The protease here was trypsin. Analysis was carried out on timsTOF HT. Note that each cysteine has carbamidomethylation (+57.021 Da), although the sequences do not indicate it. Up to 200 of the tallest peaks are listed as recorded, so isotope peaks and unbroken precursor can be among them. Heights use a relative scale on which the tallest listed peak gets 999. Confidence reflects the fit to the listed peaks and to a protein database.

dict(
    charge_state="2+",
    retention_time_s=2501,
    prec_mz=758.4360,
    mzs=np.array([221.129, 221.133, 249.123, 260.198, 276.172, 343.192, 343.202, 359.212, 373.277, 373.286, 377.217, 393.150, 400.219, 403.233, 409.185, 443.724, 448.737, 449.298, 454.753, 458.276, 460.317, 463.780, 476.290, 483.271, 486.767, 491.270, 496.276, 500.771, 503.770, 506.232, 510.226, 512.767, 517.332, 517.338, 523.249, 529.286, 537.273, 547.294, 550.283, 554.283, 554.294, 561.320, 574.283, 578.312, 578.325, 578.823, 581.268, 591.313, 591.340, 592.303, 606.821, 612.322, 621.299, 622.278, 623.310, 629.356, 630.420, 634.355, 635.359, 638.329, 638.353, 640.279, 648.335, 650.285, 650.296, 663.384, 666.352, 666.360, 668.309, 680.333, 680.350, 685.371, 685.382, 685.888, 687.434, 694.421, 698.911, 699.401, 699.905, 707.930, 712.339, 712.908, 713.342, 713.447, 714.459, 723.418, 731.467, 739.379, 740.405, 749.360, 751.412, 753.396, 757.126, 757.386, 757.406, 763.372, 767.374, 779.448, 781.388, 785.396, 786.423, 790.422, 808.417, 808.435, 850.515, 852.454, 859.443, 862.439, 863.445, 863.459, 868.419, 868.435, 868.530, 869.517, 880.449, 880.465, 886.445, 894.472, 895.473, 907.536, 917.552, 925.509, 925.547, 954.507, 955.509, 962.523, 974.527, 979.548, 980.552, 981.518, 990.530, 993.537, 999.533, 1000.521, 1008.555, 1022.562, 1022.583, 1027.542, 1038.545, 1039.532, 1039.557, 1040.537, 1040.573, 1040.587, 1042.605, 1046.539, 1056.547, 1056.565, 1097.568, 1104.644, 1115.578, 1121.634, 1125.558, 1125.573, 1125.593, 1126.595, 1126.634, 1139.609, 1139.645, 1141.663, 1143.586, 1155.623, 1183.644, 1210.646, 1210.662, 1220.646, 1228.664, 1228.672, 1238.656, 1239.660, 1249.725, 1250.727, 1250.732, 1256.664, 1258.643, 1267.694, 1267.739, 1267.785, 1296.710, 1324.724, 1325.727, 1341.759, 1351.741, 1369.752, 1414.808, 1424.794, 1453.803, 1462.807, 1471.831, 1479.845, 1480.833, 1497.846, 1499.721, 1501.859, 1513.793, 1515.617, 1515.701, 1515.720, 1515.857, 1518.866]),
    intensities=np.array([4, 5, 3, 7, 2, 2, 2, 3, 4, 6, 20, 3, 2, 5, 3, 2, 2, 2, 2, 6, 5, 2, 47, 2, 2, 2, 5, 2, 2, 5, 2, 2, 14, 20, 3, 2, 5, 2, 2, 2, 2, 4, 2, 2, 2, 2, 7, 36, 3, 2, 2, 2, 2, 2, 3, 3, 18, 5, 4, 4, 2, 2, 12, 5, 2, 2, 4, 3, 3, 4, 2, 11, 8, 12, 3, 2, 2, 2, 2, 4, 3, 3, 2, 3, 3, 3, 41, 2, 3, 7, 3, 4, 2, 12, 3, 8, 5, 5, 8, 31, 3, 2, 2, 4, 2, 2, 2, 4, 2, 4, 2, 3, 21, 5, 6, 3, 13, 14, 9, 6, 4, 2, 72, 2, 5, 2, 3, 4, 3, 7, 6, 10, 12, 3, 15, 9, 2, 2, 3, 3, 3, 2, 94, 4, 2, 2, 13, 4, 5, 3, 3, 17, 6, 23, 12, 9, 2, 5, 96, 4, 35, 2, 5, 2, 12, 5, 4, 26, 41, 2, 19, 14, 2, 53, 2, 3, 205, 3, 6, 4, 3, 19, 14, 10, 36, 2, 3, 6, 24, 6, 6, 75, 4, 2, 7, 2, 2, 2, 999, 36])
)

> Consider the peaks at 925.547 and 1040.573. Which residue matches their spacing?
Subtraction gives 115.026, which matches the residue mass of aspartate (D) (115.027).

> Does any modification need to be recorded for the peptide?
No modifications to list.

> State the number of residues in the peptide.
14 amino acid residues.

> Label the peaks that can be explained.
[(260.198, "y2"), (373.286, "y3"), (460.317, "y4"), (517.332, "y5"), (630.420, "y6"), (731.467, "y7"), (868.530, "y8"), (925.547, "y9"), (1040.573, "y10"), (1139.645, "y11"), (1267.739, "y12"), (1414.808, "y13"), (249.123, "b2"), (377.217, "b3"), (476.290, "b4"), (591.313, "b5"), (648.335, "b6"), (785.396, "b7"), (886.445, "b8"), (443.724, "b8²⁺"), (999.533, "b9"), (1056.547, "b10"), (1143.586, "b11"), (1256.664, "b12"), (1369.752, "b13"), (685.371, "b13²⁺"), (850.515, "y8-H2O"), (907.536, "y9-H2O"), (1022.562, "y10-H2O"), (1121.634, "y11-H2O"), (561.320, "y11-H2O²⁺"), (1249.725, "y12-H2O"), (698.911, "y13-H2O²⁺"), (699.401, "y13-NH3²⁺"), (359.212, "b3-H2O"), (458.276, "b4-H2O"), (574.283, "b5-NH3"), (767.374, "b7-H2O"), (868.435, "b8-H2O"), (981.518, "b9-H2O"), (1038.545, "b10-H2O"), (1039.532, "b10-NH3"), (1125.573, "b11-H2O"), (1238.656, "b12-H2O"), (1351.741, "b13-H2O"), (221.129, "a2"), (1228.672, "a12"), (1341.759, "a13"), (1515.857, "parent"), (276.172, "int(FK)"), (400.219, "int(KVDG)"), (409.185, "int(VDGH)"), (699.905, "y13-NH3²⁺+i"), (1040.537, "b10-NH3+i"), (1239.660, "b12-H2O+i"), (1250.727, "y12-H2O+i"), (1250.732, "y12-H2O+i")]

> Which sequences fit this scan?
TFKVDGHTLGSLLK
Est. probability: 99%

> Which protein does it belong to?
T9SS C-terminal target domain-containing protein (D1632_03715, A0A3M7LG42), residues 114 to 127.

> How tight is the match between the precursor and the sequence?
Calculation gives m/z 758.4301, hence an error of +7.8 ppm.